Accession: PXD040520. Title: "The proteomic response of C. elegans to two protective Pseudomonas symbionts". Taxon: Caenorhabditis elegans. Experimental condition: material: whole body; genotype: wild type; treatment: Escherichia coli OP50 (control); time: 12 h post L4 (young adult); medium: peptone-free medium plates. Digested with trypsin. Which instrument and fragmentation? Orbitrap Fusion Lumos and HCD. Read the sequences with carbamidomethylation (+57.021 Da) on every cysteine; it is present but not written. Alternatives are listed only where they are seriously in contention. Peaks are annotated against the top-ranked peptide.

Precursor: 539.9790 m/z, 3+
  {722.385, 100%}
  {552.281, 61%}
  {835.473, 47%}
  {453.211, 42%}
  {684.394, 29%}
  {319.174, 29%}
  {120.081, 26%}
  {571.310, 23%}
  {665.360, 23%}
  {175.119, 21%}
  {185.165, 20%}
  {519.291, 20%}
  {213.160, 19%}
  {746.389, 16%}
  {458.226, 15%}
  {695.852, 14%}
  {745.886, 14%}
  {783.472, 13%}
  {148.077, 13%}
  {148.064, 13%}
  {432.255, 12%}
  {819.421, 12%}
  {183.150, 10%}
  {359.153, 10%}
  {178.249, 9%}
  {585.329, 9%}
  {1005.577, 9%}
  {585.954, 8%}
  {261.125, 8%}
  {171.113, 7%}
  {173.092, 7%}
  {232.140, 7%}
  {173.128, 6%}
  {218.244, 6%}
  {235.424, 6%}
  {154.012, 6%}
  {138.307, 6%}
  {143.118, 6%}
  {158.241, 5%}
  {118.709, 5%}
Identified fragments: 175.119 = y1, 453.211 = y3, 552.281 = y4, 665.360 = y5, 722.385 = y6, 835.473 = y7, 1005.577 = y9, 213.160 = b2, 684.394 = b7, 783.472 = b8, 185.165 = a2, 143.118 = internal-AV-CO, 171.113 = internal-AV, 173.092 = internal-TA
Shortlist: {"VLIDTAAVLGLVYDR": "99%"}
Modifications: none | Calculated monoisotopic mass: 1616.9138 Da | Share of listed intensity explained: 57% | Cleavages seen: 9 of 14 | From protein: Delta(9)-fatty-acid desaturase fat-7 (fat-7, G5EGH6) | Position in protein: 298-312 | Taxon: Caenorhabditis elegans | Measured neutral mass: 1616.915 Da | Order not shown by the fragments: V1-L2, I3-A6, Y13-D14